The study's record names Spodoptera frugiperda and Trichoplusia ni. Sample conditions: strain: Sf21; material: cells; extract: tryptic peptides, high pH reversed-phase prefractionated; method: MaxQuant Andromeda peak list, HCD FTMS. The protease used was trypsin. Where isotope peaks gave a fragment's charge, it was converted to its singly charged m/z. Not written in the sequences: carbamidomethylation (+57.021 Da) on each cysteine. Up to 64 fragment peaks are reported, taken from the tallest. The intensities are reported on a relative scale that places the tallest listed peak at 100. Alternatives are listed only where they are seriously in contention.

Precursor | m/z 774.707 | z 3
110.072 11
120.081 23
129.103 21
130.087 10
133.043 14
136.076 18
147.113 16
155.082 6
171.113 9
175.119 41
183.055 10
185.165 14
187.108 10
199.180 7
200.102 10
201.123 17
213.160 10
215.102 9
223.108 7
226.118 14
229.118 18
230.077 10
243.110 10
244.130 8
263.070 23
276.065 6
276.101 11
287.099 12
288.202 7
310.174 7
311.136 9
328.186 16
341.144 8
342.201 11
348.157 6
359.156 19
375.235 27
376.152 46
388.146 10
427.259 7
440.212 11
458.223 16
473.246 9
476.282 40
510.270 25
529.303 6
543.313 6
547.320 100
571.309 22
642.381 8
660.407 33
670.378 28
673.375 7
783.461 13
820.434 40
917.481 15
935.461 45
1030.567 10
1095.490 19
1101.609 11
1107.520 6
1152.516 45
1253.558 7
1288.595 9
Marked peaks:
m/z 175.119: y1 +R
m/z 288.202: y2 +L
m/z 375.235: y3 +S
m/z 476.282: y4 +T
m/z 547.320: y5 +A
m/z 660.407: y6 +I
m/z 820.434: y7 +C
m/z 935.461: y8 +D
m/z 1095.490: y9 +C
m/z 1152.516: y10 +G
m/z 1253.558: y11 +T
m/z 244.130: b2 +DK
m/z 359.156: b3 +D
m/z 458.223: b4 +V
m/z 571.309: b5 +L
m/z 670.378: b6 +V
m/z 783.461: b7 +I
m/z 226.118: b2-H2O
m/z 341.144: b3-H2O
m/z 440.212: b4-H2O
m/z 543.313: a5
m/z 642.381: a6
m/z 171.113: int. IG
m/z 185.165: int. VL-CO
m/z 187.108: int. DV-CO
m/z 201.123: int. SL
m/z 213.160: int. VL
m/z 215.102: int. DV
m/z 230.077: int. GGD
m/z 276.065: int. CD
m/z 287.099: int. GGGD
m/z 328.186: int. DVL
m/z 133.043: imm. C(cam)
Interpretation: DKDVLVIGGGDTGCDCIATSLR [99%]
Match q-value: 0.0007
Measured neutral mass: 2321.099 Da